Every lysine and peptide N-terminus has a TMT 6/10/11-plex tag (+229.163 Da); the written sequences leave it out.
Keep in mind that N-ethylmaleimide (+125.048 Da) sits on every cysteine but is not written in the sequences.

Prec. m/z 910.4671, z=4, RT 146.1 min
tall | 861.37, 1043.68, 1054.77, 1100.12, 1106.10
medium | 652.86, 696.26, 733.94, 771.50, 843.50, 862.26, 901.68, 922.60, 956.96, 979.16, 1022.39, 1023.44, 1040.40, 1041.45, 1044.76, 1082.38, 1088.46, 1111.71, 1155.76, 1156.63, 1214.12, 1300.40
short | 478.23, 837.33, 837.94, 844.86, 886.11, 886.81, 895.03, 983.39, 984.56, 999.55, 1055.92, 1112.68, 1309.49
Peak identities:
  478.23 y4
  922.60 b11^2
  979.16 b12^2
  983.39 y8
  1022.39 y9-H2O
  1023.44 y9-H2O iso1
  1040.40 y9
  1041.45 y9 iso1
  1043.68 b13^2
  1100.12 b14^2
  1111.71 y10
  1112.68 y10 iso1
  1156.63 b15^2
  1214.12 b16^2
  1300.40 b18^2
  1309.49 y12-H2O
Leading candidate: KQVEVDAQQCMLEILDTAGTEQFTAMR (probable, 90%)
Modified residues: only the fixed ones
Monoisotopic mass: 3637.8196 Da
Mass error: +5.4 ppm
Share of listed intensity explained: 36%
Bond coverage: 10 of 26
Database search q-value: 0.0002
Source protein: Ras-related protein Rap-1b (Rap1b, Q99JI6)
Protein positions: 42-68
Organism: Mus musculus
Measured neutral mass: 3637.839 Da
Order taken from the database: K1-M11, T20-F23, T24-R27

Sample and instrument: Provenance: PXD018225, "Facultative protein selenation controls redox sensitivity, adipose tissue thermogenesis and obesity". This sample is of Mus musculus origin. The sample was digested using trypsin. Spectra were recorded on LTQ Orbitrap Velos using CID fragmentation. Fragments were measured at unit resolution, so match them within 0.5 m/z.